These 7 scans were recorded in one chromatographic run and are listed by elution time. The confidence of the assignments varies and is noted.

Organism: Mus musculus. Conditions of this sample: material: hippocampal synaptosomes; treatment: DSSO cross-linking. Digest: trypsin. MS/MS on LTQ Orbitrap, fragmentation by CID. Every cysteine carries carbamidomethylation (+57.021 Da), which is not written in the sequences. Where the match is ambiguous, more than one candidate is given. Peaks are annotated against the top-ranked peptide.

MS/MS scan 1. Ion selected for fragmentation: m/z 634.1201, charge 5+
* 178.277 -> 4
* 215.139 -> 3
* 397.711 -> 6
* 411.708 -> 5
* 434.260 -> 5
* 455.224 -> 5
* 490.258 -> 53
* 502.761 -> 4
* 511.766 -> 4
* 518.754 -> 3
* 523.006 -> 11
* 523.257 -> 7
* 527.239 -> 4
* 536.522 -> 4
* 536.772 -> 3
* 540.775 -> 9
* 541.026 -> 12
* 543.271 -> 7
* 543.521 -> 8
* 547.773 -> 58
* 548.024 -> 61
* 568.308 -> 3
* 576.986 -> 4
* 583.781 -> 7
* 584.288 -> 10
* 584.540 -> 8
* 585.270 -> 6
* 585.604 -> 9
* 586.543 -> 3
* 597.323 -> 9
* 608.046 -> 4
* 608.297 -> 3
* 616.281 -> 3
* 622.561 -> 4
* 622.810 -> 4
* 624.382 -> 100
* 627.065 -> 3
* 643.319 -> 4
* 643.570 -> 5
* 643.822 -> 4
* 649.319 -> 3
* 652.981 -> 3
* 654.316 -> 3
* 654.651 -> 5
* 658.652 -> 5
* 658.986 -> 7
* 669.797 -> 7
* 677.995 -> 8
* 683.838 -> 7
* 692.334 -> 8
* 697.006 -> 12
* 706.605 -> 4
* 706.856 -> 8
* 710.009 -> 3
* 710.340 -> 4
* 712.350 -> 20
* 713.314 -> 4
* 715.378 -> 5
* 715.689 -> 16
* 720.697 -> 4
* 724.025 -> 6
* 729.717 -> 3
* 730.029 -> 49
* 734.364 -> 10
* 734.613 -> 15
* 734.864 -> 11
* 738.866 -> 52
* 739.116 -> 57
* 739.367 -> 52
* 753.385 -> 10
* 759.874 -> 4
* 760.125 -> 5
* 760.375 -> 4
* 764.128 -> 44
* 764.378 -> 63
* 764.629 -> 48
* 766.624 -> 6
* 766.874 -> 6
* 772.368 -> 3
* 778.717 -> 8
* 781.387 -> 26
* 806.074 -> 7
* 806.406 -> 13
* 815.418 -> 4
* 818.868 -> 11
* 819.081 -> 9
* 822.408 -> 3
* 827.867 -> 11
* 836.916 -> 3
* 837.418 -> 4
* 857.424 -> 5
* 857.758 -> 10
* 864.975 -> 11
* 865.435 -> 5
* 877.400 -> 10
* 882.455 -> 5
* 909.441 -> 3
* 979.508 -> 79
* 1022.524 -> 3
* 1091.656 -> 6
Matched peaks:
* 434.260 = y4
* 597.323 = y5 +Y
* 712.350 = y6 +D
* 882.455 = y8 +GI
* 979.508 = y9 +P
* 490.258 = y9++
* 683.838 = y12++ +CQV
* 677.995 = y18+++
* 715.689 = y19+++ +I
* 753.385 = y20+++ +I
* 815.418 = y22+++ +VS
* 215.139 = b2 +IT
* 822.408 = b7
* 411.708 = b7++
* 909.441 = b8 +S
* 455.224 = b8++
* 1022.524 = b9 +I
* 511.766 = b9++
* 568.308 = b10++ +I
* 654.316 = b17+++
* 697.006 = b18+++ +Q
* 730.029 = b19+++ +V
* 781.387 = b21+++ +PG
* 819.081 = b22+++ +I
* 857.424 = b23+++ +D
* 865.435 = y8-NH3
* 502.761 = b9-H2O++
* 654.651 = b17+++ iso1
* 857.758 = b23+++ iso1
ID: ITENHQVSIIAGRPM(ox)HCQVPGIDYSLSK
Posterior probability: 99%
Calculated monoisotopic mass: 3165.5699 Da | Share of listed intensity explained: 29% | Bonds covered: 15 of 27 | Protein match: Teneurin-2 (Tenm2, Q9WTS5) | Order not fixed by the main ion series: I1-T2, E3-Q6, A11-H16, S25-K28

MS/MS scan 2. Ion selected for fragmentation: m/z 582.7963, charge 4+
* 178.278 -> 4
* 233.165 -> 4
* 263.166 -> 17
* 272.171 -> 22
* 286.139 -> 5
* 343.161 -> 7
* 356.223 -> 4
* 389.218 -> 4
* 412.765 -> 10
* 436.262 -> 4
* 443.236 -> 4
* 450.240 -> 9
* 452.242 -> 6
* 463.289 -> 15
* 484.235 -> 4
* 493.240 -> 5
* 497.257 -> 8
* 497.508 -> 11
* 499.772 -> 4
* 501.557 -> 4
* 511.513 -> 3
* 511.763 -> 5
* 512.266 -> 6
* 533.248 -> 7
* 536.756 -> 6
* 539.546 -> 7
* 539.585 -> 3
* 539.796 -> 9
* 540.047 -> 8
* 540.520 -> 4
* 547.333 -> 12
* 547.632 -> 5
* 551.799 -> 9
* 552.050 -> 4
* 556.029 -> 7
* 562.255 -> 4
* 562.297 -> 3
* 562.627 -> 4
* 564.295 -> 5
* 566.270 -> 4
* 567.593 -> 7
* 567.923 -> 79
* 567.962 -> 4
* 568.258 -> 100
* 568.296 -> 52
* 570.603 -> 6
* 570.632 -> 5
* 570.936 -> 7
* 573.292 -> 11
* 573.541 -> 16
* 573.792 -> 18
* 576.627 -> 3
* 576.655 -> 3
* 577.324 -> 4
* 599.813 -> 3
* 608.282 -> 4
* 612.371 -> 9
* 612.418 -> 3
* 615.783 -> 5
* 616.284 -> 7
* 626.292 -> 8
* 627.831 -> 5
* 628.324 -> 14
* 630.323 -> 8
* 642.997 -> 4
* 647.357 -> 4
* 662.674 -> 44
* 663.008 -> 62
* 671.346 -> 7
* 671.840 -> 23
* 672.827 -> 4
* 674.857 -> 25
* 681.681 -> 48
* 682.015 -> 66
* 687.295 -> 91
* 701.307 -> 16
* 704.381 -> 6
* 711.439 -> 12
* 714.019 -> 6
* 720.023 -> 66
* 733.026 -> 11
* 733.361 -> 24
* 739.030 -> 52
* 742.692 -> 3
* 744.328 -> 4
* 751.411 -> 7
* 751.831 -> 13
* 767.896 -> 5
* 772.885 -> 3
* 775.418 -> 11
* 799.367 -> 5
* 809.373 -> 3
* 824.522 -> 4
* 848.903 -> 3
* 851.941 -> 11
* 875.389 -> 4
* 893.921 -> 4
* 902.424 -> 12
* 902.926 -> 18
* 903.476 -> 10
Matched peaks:
* 272.171 = y2 +PR
* 263.166 = y4++ +PR
* 674.857 = y11++
* 450.240 = y11+++
* 767.896 = y12++ +W
* 512.266 = y12+++
* 851.941 = y14++ +PA
* 568.296 = y14+++
* 630.323 = y15+++ +W
* 662.674 = y16+++ +P
* 681.681 = y17+++ +G
* 511.513 = y17++++
* 720.023 = y18+++ +D
* 739.030 = y19+++ +G
* 286.139 = b3 +LGD
* 343.161 = b4 +G
* 626.292 = b6 +PW
* 902.424 = b16++
* 608.282 = b6-H2O
* 511.763 = y17++++ iso1
* 663.008 = y16+++ iso1
* 682.015 = y17+++ iso1
* 902.926 = b16++ iso1
ID: LGDGPWPAWPSPQEREPRPR
Posterior probability: 99%
Calculated monoisotopic mass: 2327.1559 Da | Share of listed intensity explained: 41% | Bonds covered: 10 of 19 | Protein match: non-specific serine/threonine protein kinase (Lmtk3, A0A3B2WCD2) | Order not fixed by the main ion series: P7-A8, P10-E16, P17-R18, P19-R20

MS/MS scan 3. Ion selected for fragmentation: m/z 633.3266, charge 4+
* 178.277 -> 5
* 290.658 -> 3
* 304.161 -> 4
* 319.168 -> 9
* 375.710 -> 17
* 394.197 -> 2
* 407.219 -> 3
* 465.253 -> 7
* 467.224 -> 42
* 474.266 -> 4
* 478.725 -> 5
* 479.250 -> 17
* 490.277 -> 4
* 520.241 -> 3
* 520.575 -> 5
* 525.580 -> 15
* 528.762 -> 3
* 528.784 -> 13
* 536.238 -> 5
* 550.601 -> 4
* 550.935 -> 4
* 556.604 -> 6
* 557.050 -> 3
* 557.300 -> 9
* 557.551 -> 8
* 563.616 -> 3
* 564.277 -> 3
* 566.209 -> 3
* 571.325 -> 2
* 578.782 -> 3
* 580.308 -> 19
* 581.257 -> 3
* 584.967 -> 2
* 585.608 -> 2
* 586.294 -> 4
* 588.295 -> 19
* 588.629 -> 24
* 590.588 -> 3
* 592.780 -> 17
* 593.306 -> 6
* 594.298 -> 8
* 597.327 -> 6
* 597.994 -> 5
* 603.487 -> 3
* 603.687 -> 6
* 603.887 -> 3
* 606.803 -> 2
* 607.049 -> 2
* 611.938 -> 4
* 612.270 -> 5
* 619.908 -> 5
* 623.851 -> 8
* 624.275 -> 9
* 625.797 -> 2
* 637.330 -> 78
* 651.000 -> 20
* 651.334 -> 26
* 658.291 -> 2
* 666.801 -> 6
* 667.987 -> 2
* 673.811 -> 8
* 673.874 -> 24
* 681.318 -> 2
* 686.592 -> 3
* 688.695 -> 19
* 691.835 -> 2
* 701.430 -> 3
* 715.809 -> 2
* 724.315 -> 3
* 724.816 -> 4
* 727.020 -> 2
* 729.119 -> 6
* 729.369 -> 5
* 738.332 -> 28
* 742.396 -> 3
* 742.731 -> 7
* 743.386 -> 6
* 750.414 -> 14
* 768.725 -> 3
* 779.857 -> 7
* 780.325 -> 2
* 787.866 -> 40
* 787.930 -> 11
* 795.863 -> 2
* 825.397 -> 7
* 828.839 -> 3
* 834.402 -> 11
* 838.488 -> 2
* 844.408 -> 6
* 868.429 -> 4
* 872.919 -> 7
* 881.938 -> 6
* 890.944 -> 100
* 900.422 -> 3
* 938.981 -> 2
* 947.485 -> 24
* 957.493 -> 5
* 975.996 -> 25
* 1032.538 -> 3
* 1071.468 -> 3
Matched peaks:
* 304.161 = y2 +ER
* 467.224 = y3 +Y
* 580.308 = y4 +I
* 290.658 = y4++
* 637.330 = y5 +G
* 319.168 = y5++
* 750.414 = y6 +I
* 375.710 = y6++
* 673.874 = y11++
* 787.930 = y13++ +DI
* 478.725 = b9++
* 1071.468 = b10 +D
* 536.238 = b10++
* 592.780 = b11++ +I
* 834.402 = b15++
* 556.604 = b15+++
* 890.944 = b16++ +L
* 594.298 = b16+++
* 947.485 = b17++ +I
* 975.996 = b18++ +G
* 651.000 = b18+++
* 1032.538 = b19++ +I
* 688.695 = b19+++
* 474.266 = y8-NH3++
* 825.397 = b15-H2O++
* 881.938 = b16-H2O++
* 938.981 = b17-NH3++
* 651.334 = b18+++ iso1
ID: NLRGVDDGEDIPRETLIGIYER
Posterior probability: 90%
Calculated monoisotopic mass: 2529.2823 Da | Share of listed intensity explained: 55% | Bonds covered: 9 of 21 | Protein match: IQ motif and SEC7 domain-containing protein 1 (Iqsec1, Q8R0S2) | Order not fixed by the main ion series: N1-E9, P12-T15, E21-R22

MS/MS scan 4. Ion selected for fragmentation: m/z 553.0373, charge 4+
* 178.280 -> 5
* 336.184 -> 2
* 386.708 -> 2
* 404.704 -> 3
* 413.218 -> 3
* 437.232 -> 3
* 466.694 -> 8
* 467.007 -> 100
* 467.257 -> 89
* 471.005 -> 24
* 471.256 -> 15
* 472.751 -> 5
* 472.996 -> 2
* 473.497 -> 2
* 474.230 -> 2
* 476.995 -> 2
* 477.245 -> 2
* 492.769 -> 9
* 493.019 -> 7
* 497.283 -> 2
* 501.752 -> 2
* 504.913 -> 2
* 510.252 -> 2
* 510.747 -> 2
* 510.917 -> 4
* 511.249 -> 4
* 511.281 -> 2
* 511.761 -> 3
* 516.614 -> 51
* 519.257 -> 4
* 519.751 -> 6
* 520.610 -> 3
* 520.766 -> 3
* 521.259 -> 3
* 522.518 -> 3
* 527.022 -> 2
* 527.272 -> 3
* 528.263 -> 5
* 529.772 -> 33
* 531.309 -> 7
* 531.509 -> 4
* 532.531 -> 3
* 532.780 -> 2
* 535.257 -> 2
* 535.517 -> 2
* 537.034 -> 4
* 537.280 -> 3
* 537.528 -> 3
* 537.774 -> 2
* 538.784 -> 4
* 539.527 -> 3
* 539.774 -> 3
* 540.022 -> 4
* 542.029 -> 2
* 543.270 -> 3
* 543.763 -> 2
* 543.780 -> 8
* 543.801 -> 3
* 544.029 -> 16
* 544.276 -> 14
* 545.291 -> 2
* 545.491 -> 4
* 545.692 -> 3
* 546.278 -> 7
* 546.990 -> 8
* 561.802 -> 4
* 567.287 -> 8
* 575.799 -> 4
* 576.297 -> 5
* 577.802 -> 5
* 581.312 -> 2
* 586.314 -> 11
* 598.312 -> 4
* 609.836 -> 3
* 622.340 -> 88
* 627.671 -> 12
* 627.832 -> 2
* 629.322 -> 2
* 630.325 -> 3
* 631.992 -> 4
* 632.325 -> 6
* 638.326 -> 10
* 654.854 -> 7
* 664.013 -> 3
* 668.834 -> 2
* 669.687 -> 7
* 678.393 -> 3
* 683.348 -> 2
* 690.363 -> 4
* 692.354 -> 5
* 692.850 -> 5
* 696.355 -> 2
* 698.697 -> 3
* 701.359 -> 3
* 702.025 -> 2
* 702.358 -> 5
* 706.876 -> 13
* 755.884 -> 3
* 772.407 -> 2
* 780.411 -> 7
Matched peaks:
* 336.184 = y5++
* 772.407 = y6 +T
* 386.708 = y6++
* 437.232 = y7++ +T
* 472.751 = y8++ +A
* 529.772 = y9++ +N
* 586.314 = y10++ +L
* 701.359 = y12++ +ET
* 520.766 = y9-H2O++
* 521.259 = y9-NH3++
* 577.802 = y10-NH3++
* 627.832 = y11-H2O++
* 692.354 = y12-H2O++
* 692.850 = y12-NH3++
ID: SSLYLLMETLNATTPHYVR
Posterior probability: 90%
Calculated monoisotopic mass: 2208.1249 Da | Share of listed intensity explained: 11% | Bonds covered: 7 of 18 | Protein match: Unconventional myosin-Va (Myo5c, E9Q1F5) | Order not fixed by the main ion series: S1-M7, E8-T9, P15-R19

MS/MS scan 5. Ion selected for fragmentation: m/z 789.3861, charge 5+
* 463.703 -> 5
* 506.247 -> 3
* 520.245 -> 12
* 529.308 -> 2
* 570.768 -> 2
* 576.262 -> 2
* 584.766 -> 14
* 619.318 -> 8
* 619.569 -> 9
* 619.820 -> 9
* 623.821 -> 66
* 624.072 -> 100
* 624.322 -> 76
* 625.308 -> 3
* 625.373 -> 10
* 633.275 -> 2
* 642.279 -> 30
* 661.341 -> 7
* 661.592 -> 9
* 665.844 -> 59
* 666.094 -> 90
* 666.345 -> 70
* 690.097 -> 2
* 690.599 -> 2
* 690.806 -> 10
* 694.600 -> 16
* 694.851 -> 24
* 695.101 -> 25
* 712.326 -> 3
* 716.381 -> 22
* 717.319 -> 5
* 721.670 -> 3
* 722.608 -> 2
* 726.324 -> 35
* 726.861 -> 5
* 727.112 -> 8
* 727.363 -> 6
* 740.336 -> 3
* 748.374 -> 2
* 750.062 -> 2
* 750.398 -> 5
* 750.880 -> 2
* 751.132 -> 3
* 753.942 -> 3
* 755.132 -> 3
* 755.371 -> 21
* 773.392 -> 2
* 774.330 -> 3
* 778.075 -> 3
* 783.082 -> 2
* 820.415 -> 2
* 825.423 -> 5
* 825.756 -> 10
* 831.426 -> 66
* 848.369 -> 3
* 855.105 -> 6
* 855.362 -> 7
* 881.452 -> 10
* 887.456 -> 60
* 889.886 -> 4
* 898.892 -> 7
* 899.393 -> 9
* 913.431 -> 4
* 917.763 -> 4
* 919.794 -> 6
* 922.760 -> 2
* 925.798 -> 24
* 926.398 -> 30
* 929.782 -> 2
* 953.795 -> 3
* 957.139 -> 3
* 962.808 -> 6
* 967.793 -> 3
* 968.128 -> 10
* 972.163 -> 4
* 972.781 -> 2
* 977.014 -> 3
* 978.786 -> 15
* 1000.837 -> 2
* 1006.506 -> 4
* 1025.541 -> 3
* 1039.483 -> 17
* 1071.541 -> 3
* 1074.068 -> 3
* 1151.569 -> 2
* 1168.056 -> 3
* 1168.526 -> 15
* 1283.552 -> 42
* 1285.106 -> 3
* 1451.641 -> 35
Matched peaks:
* 529.308 = y4
* 625.373 = y10++
* 753.942 = y13++ +GSI
* 977.014 = y17++
* 1025.541 = y18++ +P
* 1074.068 = y19++ +P
* 716.381 = y19+++
* 750.062 = y20+++ +T
* 831.426 = y22+++ +PM(ox)
* 855.105 = y23+++ +A
* 887.456 = y24+++ +P
* 925.798 = y25+++ +D
* 1006.506 = y27+++ +LE
* 625.308 = b5
* 740.336 = b6 +D
* 855.362 = b7 +D
* 926.398 = b8 +A
* 463.703 = b8++
* 1039.483 = b9 +L
* 520.245 = b9++
* 1168.526 = b10 +E
* 584.766 = b10++
* 1283.552 = b11 +D
* 642.279 = b11++
* 690.806 = b12++ +P
* 1451.641 = b13 +A
* 726.324 = b13++
* 848.369 = b15++ +PM(ox)
* 898.892 = b16++ +T
* 633.275 = b11-H2O++
* 717.319 = b13-H2O++
* 889.886 = b16-H2O++
* 750.398 = y20+++ iso1
* 899.393 = b16++ iso1
ID: RAFSYDDALEDPAPM(ox)TPPPSDM(ox)GSIPWKPVIPERK
Posterior probability: 98%
Calculated monoisotopic mass: 3941.8968 Da | Share of listed intensity explained: 40% | Bonds covered: 16 of 34 | Order not fixed by the main ion series: R1-Y5, P14-M15, P19-M22, G23-I25, P26-I31, P32-K35

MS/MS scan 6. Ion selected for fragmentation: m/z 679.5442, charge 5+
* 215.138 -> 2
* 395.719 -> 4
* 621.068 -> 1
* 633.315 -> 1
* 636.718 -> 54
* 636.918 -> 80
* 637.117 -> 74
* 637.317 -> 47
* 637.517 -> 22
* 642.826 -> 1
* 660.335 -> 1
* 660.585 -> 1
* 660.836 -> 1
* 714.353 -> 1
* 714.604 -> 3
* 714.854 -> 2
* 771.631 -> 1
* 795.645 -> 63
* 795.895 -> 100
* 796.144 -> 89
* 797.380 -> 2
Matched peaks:
* 395.719 = y7++
* 636.718 = y30^5
* 215.138 = b2 +TL
* 795.895 = b15-H2O++
* 636.918 = y30^5 iso1
* 637.117 = y30^5 iso2
* 637.317 = y30^5 iso3
ID: TLPDLSEASPFHGQQLGSGLRPAEDTRGPFGR
Posterior probability: 60%
Lower-ranked matches: another sequence or form, probability 40%

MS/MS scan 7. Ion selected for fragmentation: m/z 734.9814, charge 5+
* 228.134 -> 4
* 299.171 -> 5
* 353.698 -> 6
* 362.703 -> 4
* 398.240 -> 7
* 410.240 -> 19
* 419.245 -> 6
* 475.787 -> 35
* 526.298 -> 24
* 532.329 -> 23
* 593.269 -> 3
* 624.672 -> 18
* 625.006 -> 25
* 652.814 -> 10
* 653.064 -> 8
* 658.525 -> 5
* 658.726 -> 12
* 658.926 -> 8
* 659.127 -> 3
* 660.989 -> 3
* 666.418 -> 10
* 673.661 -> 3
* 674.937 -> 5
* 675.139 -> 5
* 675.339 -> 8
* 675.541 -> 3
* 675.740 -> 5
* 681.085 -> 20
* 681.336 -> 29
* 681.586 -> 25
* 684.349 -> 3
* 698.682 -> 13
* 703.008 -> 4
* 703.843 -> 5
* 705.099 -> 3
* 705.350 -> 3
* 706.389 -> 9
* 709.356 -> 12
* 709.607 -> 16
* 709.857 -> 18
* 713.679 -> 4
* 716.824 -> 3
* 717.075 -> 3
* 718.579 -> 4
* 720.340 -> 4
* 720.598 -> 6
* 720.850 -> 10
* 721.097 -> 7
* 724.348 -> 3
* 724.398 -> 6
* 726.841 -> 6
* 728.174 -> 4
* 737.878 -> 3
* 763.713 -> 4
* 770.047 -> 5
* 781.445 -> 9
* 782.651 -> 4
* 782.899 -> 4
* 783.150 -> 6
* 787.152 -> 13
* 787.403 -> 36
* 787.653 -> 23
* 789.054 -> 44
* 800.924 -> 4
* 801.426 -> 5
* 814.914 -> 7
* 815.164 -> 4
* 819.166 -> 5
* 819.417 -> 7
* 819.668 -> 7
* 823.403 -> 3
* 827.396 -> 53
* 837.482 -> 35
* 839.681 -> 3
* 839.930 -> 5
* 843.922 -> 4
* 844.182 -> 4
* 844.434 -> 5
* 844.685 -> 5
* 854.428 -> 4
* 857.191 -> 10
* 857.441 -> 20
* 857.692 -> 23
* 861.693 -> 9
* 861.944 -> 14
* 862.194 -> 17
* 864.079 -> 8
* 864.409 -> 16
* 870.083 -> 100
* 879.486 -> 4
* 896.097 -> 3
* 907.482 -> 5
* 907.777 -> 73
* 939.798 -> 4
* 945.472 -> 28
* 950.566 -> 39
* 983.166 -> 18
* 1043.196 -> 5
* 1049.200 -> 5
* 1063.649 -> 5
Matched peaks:
* 660.989 = y17+++
* 698.682 = y18+++ +I
* 770.047 = y20+++ +DV
* 789.054 = y21+++ +G
* 827.396 = y22+++ +D
* 870.083 = y23+++ +Q
* 907.777 = y24+++ +L
* 945.472 = y25+++ +I
* 983.166 = y26+++ +L
* 1049.200 = y28+++ +PT
* 228.134 = b2 +VQ
* 299.171 = b3 +A
* 398.240 = b4 +V
* 526.298 = b5 +Q
* 724.398 = b7 +PT
* 837.482 = b8 +L
* 950.566 = b9 +I
* 1063.649 = b10 +L
* 706.389 = b7-H2O
* 666.418 = internal PTLILQ
ID: VQAVQPTLILQDGDVINLGDRQLTVM(ox)HM(ox)PGHSR
Posterior probability: 90%
Calculated monoisotopic mass: 3669.8719 Da | Share of listed intensity explained: 40% | Bonds covered: 13 of 32 | Protein match: Acyl-coenzyme A thioesterase MBLAC2 (Mblac2, Q8BL86) | Order not fixed by the main ion series: V1-Q2, P6-T7, D14-V15, N17-R33